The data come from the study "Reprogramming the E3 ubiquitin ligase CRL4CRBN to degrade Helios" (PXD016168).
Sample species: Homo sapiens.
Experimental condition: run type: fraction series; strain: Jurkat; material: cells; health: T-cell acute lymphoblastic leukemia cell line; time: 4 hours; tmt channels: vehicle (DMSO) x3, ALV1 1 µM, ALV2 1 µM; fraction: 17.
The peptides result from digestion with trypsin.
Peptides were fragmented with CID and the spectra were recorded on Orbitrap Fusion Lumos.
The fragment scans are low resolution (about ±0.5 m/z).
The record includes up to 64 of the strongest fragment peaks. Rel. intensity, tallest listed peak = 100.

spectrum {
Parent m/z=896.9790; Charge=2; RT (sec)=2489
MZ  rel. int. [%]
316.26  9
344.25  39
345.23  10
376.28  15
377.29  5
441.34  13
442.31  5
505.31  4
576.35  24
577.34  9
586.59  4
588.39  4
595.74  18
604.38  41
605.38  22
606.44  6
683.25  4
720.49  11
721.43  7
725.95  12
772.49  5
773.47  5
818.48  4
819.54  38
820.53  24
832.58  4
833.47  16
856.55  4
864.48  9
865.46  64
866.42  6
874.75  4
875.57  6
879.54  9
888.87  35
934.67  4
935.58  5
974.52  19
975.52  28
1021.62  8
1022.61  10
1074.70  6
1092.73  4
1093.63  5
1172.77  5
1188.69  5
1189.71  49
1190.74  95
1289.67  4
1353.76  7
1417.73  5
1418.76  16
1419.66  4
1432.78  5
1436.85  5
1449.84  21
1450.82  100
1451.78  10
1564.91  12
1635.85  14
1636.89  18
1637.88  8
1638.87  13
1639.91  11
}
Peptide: (+229.16)-NPYPASDVNTEK(+229.16) 99%
Explained intensity: 43% | Protein match: Polycomb protein SCMH1 (SCMH1, Q96GD3) | Location: 244-255 | Organism: Homo sapiens | Measured neutral mass: 1791.943 Da | Stretches of unproven order: none
Marked peaks: 376.28 [y1+]; 505.31 [y2+]; 606.44 [y3+]; 720.49 [y4+]; 819.54 [y5+]; 934.67 [y6+]; 1021.62 [y7+]; 1092.73 [y8+]; 1189.71 [y9+]; 595.74 [y9++]; 1449.84 [y11+]; 344.25 [b1+]; 441.34 [b2+]; 604.38 [b3+]; 772.49 [b5+]; 974.52 [b7+]; 1417.73 [b11+]; 588.39 [y3-H2O+]; 1074.70 [y8-H2O+]; 1172.77 [y9-NH3+]; 1432.78 [y11-NH3+]; 316.26 [a1+]; 576.35 [a3+]; 888.87 [p-NH3++]; 377.29 [y1+ isotope]; 442.31 [b2+ isotope]; 820.53 [y5+ isotope]